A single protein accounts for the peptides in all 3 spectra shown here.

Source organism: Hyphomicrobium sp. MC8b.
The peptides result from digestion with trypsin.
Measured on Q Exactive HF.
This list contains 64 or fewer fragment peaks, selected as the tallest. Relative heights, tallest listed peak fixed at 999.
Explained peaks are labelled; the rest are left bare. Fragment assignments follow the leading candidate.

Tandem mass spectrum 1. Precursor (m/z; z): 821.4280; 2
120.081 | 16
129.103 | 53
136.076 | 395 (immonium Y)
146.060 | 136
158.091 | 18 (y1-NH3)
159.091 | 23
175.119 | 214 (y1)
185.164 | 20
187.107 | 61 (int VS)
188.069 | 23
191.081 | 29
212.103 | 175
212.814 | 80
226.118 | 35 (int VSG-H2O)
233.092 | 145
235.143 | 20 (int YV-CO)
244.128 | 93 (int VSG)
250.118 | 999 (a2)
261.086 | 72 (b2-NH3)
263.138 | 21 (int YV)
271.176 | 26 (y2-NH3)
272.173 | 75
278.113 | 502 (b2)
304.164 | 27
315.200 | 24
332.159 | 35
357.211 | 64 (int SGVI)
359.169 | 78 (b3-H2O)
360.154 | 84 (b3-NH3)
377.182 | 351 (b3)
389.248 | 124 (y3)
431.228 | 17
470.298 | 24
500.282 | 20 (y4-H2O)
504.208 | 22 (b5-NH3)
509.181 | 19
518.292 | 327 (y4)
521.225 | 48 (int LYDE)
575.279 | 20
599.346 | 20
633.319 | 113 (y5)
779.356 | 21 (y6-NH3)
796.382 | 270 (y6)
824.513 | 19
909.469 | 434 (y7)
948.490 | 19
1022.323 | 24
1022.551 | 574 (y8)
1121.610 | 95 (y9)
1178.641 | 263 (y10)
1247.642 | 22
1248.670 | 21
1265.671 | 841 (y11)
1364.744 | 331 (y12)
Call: NYVSGVILYDETIR
Estimated confidence: very high
Other possibilities: none in contention

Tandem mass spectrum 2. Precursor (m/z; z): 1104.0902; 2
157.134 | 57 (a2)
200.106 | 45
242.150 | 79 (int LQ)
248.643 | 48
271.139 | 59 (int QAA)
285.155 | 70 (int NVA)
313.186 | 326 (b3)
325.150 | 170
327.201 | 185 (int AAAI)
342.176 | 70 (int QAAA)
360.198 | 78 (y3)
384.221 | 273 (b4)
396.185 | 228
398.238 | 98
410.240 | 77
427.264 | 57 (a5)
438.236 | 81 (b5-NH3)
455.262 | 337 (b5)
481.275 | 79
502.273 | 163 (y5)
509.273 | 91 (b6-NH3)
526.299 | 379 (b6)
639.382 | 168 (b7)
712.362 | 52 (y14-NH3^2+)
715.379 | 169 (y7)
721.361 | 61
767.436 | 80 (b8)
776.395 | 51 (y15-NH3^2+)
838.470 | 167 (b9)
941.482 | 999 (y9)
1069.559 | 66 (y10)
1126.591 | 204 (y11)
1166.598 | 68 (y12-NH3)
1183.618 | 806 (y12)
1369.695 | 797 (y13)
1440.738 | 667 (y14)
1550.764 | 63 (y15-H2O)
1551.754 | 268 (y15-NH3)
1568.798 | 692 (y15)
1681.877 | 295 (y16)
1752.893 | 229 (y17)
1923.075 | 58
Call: ALQAAAIQAWGGKPENVAAGQR
Estimated confidence: very high
Other possibilities: none in contention

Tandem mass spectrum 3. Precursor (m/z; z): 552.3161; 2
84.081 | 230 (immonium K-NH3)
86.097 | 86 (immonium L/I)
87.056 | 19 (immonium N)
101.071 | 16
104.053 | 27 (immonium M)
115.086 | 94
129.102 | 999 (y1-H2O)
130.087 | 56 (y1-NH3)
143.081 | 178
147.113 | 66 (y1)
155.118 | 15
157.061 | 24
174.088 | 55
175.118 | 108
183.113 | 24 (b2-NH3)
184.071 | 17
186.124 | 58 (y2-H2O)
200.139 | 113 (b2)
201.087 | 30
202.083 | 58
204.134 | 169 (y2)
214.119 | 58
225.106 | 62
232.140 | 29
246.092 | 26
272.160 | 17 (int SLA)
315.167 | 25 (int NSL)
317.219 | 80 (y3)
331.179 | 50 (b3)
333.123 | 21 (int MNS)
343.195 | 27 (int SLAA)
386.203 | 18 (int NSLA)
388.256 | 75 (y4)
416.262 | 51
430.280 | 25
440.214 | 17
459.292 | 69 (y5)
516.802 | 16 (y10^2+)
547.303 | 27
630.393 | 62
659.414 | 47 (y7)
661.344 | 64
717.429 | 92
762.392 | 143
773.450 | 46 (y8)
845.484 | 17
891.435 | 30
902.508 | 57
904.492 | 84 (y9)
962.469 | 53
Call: AKMNSLAALGK
Estimated confidence: very high
Other possibilities: none in contention
Likely interfering peptide: AAAETNMALGR/2 at m/z 552.78, with b2 143.081, y1 175.118, b3 214.119, y2 232.140, y4 416.262, y5 547.303, y6 661.344, y7 762.392, y8 891.435, y9 962.469

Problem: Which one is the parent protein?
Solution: Probable fructose-bisphosphate aldolase class 1 (SAMN04488557_0846, A0A1I7MZJ4, Hyphomicrobium facile).

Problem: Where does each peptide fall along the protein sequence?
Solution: NYVSGVILYDETIR (61-74), ALQAAAIQAWGGKPENVAAGQR (298-319), AKMNSLAALGK (325-335).

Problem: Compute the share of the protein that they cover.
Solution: 47 of 344 residues (14%).